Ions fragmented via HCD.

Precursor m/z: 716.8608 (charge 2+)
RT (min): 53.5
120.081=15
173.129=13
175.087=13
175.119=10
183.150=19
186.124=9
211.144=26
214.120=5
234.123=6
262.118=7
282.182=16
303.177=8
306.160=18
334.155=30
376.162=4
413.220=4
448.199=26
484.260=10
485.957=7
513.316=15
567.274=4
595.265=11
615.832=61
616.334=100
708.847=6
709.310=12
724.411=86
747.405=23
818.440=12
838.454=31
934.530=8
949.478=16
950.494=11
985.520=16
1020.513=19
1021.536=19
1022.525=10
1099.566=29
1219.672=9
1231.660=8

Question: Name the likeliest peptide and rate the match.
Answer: FWNFNPNPLQR (99%)

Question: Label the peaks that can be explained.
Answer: 724.411 y6, 838.454 y7, 334.155 b2, 1099.566 y9, 448.199 b3, 211.144 internal-PL, 183.150 internal-PL-28, 306.160 a2, 985.520 y8, 120.081 imm(F), 513.316 y4, 709.310 b5, 595.265 b4, 175.119 y1, 303.177 y2, 262.118 internal-NF, 234.123 internal-NF-28, 567.274 a4, 376.162 internal-NFN

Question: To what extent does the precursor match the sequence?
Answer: Using the theoretical m/z of 716.8597, one obtains an error of +1.6 ppm.

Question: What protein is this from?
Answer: Sodium-coupled monocarboxylate transporter 1 (SLC5A8, Q8N695), residues 229 to 239.

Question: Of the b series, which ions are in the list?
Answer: b2, b3, b4 and b5.

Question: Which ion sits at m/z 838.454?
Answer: mz=838.454; ion=y7; description=the last 7 residues (NPNPLQR), charge 1+